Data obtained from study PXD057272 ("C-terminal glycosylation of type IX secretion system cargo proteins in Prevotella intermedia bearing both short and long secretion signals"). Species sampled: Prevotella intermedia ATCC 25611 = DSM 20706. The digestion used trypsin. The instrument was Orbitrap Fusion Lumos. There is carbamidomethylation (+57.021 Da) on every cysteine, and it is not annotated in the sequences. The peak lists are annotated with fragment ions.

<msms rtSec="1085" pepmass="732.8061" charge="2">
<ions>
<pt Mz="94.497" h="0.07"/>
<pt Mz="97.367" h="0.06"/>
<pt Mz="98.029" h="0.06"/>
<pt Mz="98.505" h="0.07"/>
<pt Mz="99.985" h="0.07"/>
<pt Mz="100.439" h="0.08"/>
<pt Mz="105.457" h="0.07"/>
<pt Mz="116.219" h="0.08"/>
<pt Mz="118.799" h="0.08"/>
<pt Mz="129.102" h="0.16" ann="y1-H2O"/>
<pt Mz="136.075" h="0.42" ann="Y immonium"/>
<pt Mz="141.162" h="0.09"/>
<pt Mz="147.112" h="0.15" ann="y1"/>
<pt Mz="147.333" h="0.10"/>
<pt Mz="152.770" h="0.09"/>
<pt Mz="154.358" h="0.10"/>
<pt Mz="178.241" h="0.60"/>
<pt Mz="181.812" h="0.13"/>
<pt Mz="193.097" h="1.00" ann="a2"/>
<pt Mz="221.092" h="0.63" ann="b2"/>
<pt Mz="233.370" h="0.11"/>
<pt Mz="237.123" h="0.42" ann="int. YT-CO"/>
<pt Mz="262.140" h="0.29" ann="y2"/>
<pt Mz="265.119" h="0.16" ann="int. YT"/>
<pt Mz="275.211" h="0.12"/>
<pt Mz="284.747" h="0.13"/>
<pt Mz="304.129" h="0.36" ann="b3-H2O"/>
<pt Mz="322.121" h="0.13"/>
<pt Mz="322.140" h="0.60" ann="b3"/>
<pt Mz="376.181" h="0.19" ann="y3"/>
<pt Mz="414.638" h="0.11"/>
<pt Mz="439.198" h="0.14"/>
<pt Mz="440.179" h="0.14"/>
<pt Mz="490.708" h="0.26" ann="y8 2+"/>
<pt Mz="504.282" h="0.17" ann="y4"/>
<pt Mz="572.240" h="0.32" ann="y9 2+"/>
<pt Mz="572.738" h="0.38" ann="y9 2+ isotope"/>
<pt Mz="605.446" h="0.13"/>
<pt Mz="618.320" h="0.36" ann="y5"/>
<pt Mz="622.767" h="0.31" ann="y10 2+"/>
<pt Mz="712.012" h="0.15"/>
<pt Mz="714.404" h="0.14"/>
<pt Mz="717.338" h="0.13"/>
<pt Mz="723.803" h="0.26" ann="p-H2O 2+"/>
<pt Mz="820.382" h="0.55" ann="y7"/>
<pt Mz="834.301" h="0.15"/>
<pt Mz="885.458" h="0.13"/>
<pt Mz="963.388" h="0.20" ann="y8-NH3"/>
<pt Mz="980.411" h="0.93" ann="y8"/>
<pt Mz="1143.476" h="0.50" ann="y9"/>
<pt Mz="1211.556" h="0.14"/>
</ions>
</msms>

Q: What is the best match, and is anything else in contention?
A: GYTYCSDNKNDK (prob. 99%)

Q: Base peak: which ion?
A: Peak m/z 193.097 -> a2: the first 2 residues (GY), charge 1+, minus CO.

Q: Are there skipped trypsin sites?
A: 1, namely after K9.

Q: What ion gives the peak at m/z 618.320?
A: m/z 618.320 is assigned as y5, that is, the last 5 residues (NKNDK), charge 1+.

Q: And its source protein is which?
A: DUF4876 domain-containing protein (CTM50_11505, A0A2D3NDT5), residues 361 to 372 (not unique: other genes encoding it, 10).